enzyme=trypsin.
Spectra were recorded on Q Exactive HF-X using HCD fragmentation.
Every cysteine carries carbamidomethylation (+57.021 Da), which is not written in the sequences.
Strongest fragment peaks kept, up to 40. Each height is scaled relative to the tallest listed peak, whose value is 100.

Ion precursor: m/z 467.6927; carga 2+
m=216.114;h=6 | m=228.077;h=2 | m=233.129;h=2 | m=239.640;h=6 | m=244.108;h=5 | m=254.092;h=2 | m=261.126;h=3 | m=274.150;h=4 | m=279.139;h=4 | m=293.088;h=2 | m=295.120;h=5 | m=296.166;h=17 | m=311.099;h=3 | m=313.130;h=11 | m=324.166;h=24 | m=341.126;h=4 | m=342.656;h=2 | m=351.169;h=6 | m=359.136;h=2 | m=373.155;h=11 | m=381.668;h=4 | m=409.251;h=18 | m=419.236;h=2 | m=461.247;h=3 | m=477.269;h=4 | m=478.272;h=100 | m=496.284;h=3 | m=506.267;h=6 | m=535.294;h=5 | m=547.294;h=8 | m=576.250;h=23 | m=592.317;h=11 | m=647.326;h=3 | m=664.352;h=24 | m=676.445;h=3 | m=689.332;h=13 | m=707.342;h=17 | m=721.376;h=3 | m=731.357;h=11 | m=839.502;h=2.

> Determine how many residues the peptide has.
7 residues long.

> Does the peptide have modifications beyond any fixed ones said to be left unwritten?
Modified: yes (phosphorylation on S4 and a heavy SILAC label on R7).

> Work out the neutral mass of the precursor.
It comes to 933.371 Da, via (m/z − 1.00728) × 2.

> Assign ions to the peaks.
mz,ion
296.166,y2 +DR[Label:13C(6)]
409.251,y3 +L
576.250,y4 +S[Phospho]
381.668,y5++ +W
359.136,b3 +DGW
279.139,y2-NH3
478.272,y4-H3PO4
239.640,y4-H3PO4++
664.352,y5-H3PO4
373.155,y5-NH3++
721.376,y6-H3PO4
341.126,b3-H2O
216.114,int(GW-CO)
244.108,int(GW)

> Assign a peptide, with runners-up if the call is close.
DGWS[Phospho]LDR[Label:13C(6)] (prob. 99%)

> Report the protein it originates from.
RNA-binding protein 15 (RBM15, Q96T37), residues 619 to 625.

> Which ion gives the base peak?
For m/z 478.272, the assignment is y4-H3PO4: the last 4 residues (SLDR), charge 1+ after loss of phosphoric acid.

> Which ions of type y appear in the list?
y2, y3, y4 and y5.

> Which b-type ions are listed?
b3.